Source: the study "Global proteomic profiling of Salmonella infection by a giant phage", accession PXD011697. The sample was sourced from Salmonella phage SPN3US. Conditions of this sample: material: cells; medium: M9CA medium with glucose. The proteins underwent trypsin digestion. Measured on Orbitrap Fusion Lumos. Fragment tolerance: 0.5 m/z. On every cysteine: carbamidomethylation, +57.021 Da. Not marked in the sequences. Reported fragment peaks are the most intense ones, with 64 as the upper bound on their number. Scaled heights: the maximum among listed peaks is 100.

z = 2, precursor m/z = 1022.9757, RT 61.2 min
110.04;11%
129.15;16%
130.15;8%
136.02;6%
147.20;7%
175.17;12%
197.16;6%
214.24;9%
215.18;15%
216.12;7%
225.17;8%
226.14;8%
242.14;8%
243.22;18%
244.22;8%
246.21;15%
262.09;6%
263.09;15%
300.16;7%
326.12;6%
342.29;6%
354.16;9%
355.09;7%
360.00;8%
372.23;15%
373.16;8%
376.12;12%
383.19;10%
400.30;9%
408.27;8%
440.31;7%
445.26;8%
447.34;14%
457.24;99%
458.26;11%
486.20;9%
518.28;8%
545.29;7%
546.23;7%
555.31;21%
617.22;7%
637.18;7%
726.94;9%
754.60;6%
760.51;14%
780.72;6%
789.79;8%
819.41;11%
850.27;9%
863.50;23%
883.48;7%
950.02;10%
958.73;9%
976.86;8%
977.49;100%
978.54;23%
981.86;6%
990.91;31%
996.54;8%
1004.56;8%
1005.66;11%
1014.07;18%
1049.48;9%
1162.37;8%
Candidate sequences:
1. DM[+15.9949]IAVAHEIADAGYDPQGR (prob. 99%)
Theoretical neutral mass: 2043.9320 Da; Precursor error: +2.4 ppm; Explained intensity: 42%; Bonds covered: 12 of 18; Order not shown by the fragments: D1-M2, A10-D11, A12-D15, Q17-G18
Matched peaks:
110.04 H immonium
136.02 Y immonium
175.17 y_1
214.24 y_2-H2O
215.18 y_2-NH3
263.09 b_2
342.29 y_3-H2O
360.00 y_3
376.12 b_3
440.31 y_4-NH3
447.34 b_4
457.24 y_4
458.26 y_4 isotope
518.28 a_5
546.23 b_5
555.31 y_5-NH3
617.22 b_6
754.60 b_7
863.50 y_8
883.48 b_8
996.54 b_9
1014.07 precursor-H2O++
1049.48 y_10
1162.37 y_11